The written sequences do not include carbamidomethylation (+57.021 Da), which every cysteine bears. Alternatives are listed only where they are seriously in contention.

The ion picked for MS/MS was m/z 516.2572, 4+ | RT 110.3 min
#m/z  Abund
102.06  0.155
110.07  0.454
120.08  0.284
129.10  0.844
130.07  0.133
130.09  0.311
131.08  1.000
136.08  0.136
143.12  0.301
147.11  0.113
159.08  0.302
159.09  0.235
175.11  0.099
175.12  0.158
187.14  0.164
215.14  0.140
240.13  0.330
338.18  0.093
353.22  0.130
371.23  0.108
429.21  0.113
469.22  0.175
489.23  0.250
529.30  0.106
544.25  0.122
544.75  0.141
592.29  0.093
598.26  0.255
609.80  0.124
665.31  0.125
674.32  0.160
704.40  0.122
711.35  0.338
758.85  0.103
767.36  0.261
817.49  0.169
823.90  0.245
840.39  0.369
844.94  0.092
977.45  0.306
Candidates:
  SAEKLWELQHEIEMYR 99%
Modified residues: none
Chemical formula: C92H140N24O28S
Calculated monoisotopic mass: 2060.9990 Da
Error: +0.4 ppm
Share of listed intensity explained: 62%
Protein match: Fatty-acid amide hydrolase 1 (Faah, O08914)
Protein positions: 440-455
Precursor neutral mass: 2061.000 Da
Order not fixed by the main ion series: S1-A2, L8-Q9
Fragment annotation: 175.12 [y1], 338.18 [y2], 469.22 [y3], 598.26 [y4], 711.35 [y5], 840.39 [y6], 977.45 [y7], 489.23 [y7++], 609.80 [y9++], 674.32 [y10++], 767.36 [y11++], 823.90 [y12++], 592.29 [y13+++], 159.08 [b2], 544.25 [y8-H2O++], 544.75 [y8-NH3++], 665.31 [y10-H2O++], 758.85 [y11-NH3++], 131.08 [a2], 429.21 [int(LWE)], 102.06 [immonium E], 110.07 [immonium H], 136.08 [immonium Y], 159.09 [immonium W]

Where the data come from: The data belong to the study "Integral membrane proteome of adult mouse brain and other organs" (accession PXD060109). Species of origin: Mus musculus. Sample conditions: genotype: wild type; material: intestine; extract: integral membrane fraction (carbonate-extracted); time: adult. Cleaved with trypsin.